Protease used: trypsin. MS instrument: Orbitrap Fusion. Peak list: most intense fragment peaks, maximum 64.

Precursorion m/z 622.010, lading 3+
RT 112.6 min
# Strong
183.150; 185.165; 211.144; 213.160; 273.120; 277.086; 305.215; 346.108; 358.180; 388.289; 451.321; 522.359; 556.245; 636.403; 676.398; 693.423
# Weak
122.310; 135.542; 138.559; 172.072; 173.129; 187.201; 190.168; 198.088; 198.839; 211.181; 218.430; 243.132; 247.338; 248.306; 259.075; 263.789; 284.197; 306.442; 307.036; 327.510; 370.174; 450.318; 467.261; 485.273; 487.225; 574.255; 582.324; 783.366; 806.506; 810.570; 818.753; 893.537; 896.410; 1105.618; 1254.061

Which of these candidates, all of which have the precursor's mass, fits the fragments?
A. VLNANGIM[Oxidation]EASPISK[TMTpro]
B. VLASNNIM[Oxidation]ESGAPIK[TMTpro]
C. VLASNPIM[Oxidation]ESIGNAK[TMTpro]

Choice C (VLASNPIM[Oxidation]ESIGNAK[TMTpro]). The b and y ions that match come to 2 for A, 4 for B and 10 for C.

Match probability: 0.99
Peak annotations:
m/z 172.072: int(GN)
m/z 183.150: int(PI-CO)
m/z 185.165: a(2)+
m/z 211.144: int(PI)
m/z 213.160: b(2)+
m/z 259.075: int(M[Oxidation]E-H2O)
m/z 273.120: int(ASN)
m/z 277.086: int(M[Oxidation]E)
m/z 284.197: b(3)+
m/z 305.215: intact tag
m/z 358.180: int(PIM[Oxidation])
m/z 370.174: int(ASNP)
m/z 451.321: y(1)+
m/z 467.261: b(5)-H2O+
m/z 485.273: b(5)+
m/z 487.225: int(PIM[Oxidation]E)
m/z 522.359: y(2)+
m/z 574.255: int(PIM[Oxidation]ES)
m/z 582.324: b(6)+
m/z 636.403: y(3)+
m/z 676.398: y(4)-NH3+
m/z 693.423: y(4)+
m/z 806.506: y(5)+
m/z 893.537: y(6)+
m/z 1105.618: y(8)-CH4SO+